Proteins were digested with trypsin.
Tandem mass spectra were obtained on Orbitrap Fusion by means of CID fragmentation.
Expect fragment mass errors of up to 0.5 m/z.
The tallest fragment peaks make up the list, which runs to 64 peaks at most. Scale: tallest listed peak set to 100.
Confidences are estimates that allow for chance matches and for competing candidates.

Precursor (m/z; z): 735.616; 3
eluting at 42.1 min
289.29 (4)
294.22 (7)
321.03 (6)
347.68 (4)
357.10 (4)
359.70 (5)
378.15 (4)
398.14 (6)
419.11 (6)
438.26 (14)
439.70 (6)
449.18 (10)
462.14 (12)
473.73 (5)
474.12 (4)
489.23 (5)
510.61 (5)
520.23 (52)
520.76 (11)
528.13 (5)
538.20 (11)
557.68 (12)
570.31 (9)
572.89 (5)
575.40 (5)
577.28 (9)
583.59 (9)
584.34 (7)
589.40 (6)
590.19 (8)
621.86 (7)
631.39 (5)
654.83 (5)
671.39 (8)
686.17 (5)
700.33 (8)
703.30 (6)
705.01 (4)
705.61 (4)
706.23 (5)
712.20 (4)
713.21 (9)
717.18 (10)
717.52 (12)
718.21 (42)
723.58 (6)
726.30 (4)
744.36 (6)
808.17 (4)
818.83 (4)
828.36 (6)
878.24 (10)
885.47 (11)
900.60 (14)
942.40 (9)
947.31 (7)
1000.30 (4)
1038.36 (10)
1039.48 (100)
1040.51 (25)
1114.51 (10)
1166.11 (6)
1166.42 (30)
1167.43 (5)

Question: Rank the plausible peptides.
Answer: ETAC(+57.02)QQC(+57.02)C(+57.02)QPGGDC(+57.02)STAFK (99%)

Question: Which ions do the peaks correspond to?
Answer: y2 at 294.22, y4-17 at 449.18, b4 at 462.14, y10^2 at 520.23, b9^2 at 583.59, b5 at 590.19, b6-18 at 700.33, y6 at 713.21, b6 at 718.21, y13^2 at 744.36, y7 at 828.36, b7 at 878.24, y8 at 885.47, y9 at 942.40, b17-18^2 at 947.31, b8 or y18^2 at 1038.36, y10 at 1039.48, y10+i at 1040.51, b9 at 1166.42

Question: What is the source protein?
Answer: Uncharacterized protein (AB1Y20_020876, A0AB34JWJ4), residues 20 to 38.

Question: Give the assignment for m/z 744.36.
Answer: Ion: y13^2. m/z: 744.36. Corresponds to the last 13 residues (CCQPGGDCSTAFK), charge 2+.

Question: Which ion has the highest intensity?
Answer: mz=1039.48; ion=y10; description=the last 10 residues (PGGDCSTAFK), charge 1+

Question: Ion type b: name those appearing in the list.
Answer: b4, b5, b6, b7 and b9.